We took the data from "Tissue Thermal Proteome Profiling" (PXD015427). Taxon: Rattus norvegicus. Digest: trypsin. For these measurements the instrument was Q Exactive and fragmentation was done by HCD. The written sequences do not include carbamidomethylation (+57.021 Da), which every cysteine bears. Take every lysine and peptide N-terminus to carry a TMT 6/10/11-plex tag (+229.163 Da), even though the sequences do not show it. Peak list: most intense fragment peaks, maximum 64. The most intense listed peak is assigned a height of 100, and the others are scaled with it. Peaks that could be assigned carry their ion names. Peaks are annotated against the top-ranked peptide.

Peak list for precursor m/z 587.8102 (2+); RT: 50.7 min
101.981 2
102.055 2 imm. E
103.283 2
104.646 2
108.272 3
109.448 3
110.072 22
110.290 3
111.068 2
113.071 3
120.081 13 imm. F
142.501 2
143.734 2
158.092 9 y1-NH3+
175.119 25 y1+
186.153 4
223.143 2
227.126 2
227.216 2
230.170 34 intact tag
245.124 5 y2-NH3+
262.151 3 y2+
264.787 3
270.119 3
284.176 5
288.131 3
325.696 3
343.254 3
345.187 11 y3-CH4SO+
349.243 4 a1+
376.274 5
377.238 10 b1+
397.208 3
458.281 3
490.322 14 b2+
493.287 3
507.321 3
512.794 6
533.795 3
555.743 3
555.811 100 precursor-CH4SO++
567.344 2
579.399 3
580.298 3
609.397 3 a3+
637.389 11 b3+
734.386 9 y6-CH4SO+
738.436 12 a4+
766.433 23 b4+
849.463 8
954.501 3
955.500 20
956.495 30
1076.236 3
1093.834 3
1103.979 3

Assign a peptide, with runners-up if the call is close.
FLFEM[+15.9949]SR
Confidence in the match: 98%